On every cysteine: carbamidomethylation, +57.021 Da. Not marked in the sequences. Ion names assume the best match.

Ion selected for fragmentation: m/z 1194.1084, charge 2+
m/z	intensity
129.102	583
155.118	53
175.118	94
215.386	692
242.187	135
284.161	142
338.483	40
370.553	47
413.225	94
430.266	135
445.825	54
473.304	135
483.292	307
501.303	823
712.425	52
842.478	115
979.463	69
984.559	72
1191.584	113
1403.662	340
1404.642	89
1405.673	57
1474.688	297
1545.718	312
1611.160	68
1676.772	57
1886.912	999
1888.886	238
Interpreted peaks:
y1+: 175.118
y9+: 1191.584
y11+: 1403.662
y12+: 1474.688
y13+: 1545.718
y14+: 1676.772
y16+: 1886.912
y17++: 979.463
b4+: 430.266
b5+: 501.303
b8+: 842.478
b10+: 984.559
b3-H2O+: 284.161
b5-H2O+: 483.292
a5+: 473.304
int. IK: 242.187
Best match: STIKAPLMAAPDWEEKEMALR (0.90)
Calculated monoisotopic mass: 2386.2025 Da
Precursor mass error: -0.1 ppm
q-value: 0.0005
Species: Brachypodium distachyon
Order taken from the database: S1-K4, P6-L7, P11-D12, W13-L20

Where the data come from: The sample originates from Brachypodium distachyon. The sample: material: leaf; health: healthy; extract: co-immunoprecipitation eluate, in-gel trypsin digest. Proteolysis was carried out with trypsin. The mass spectrometer used for acquisition was Q Exactive HF. Fragments with a clear isotope pattern were recalculated as singly charged ions.